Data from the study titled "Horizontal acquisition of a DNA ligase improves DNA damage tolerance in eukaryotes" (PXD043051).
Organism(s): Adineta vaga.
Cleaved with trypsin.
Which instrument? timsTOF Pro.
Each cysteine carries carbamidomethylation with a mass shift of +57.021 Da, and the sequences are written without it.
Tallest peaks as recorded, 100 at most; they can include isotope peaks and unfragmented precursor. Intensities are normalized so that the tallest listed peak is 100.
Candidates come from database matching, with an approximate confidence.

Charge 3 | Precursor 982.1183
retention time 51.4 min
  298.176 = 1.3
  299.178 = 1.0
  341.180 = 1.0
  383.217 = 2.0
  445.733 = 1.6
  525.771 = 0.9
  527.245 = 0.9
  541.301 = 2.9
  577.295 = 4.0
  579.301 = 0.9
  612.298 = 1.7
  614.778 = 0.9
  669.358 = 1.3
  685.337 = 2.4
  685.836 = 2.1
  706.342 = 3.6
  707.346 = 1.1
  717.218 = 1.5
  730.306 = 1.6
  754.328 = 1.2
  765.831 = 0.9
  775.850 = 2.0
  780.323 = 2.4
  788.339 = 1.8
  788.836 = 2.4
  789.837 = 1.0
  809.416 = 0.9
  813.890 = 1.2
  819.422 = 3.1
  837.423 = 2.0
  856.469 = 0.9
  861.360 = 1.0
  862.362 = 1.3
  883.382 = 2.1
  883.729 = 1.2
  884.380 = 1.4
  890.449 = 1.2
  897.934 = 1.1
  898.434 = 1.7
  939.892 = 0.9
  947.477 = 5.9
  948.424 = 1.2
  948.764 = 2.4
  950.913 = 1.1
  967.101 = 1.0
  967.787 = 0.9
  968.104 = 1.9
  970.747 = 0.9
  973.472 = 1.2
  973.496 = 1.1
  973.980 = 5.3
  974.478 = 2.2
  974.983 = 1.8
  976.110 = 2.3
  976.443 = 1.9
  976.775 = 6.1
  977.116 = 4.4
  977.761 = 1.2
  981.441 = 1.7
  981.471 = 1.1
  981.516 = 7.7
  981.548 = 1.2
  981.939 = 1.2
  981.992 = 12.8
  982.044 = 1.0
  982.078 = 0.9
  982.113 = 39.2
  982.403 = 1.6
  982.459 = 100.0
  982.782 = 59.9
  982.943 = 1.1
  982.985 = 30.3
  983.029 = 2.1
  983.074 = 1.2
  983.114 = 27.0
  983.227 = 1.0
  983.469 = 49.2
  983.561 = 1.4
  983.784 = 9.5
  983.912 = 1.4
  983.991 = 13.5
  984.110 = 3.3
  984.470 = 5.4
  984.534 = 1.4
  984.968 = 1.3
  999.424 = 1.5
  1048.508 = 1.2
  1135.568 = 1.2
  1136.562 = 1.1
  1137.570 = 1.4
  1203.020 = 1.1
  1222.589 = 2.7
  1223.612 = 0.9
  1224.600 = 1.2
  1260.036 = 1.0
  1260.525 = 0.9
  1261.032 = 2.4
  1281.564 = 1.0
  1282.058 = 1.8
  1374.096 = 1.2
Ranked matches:
- TPVKDQGQCGSCWAFSSTGALEGHHAR [almost certain]
Modifications: only the fixed ones
Molecular formula: C123H186N40O41S2
Bonds covered: 14 of 26
Ions assigned:
383.217,y3
577.295,y5
706.342,y6
819.422,y7
890.449,y8
445.733,y8++
947.477,y9
1135.568,y11
1222.589,y12
685.337,y13++
813.890,y15++
1260.036,y23++
298.176,b3
541.301,b5
669.358,b6
788.339,b14++
999.424,b18++
1281.564,b24++
837.423,b8-NH3
527.245,b10-H2O++
939.892,b17-H2O++
976.110,prec-H2O+++
982.113,prec+++
685.836,y13++ isotope
707.346,y6 isotope
788.836,b14++ isotope
976.443,prec-H2O+++ isotope
976.775,prec-H2O+++ 2nd isotope
977.116,prec-H2O+++ 3rd isotope
1136.562,y11 isotope
1137.570,y11 2nd isotope
1282.058,b24++ isotope